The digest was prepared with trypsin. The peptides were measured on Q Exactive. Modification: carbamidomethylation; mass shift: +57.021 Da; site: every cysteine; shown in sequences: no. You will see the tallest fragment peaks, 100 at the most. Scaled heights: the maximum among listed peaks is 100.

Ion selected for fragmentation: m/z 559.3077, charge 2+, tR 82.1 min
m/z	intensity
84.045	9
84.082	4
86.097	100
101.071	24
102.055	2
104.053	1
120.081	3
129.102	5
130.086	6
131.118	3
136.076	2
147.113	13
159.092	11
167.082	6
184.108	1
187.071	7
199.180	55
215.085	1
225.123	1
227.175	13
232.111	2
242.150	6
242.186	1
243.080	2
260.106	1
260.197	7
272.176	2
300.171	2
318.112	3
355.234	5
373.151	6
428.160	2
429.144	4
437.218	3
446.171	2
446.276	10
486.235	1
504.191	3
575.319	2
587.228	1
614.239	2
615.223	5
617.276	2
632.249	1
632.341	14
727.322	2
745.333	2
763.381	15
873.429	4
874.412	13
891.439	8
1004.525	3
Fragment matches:
y1 +K	147.113
y2 +L	260.197
y3 +W	446.276
y4 +E	575.319
y5 +G	632.341
y6 +M	763.381
y7 +Q	891.439
y8 +L	1004.525
b2 +LL	227.175
b3 +Q	355.234
y1-18	129.102
y1-17	130.086
y2-18	242.186
y7-18	873.429
y7-17	874.412
y7-18^2	437.218
a2	199.180
internal-GE	187.071
internal-QM-28	232.111
internal-LQ	242.150
internal-QM	260.106
internal-WL-28	272.176
internal-WL	300.171
internal-MGE	318.112
internal-GEW	373.151
internal-QMGE	446.171
internal-GEWL	486.235
internal-MGEW	504.191
imm(E-18)	84.045
imm(K-17)	84.082
imm(L/I)	86.097
imm(Q)	101.071
imm(E)	102.055
imm(M)	104.053
imm(W)	159.092
What it could be:
#1 LLQMGEWLK | almost certain, 99%
Mods: none | Error: +0.6 ppm | Share of listed intensity explained: 90% | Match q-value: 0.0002 | Observed mass: 1116.601 Da | Order not shown by the fragments: none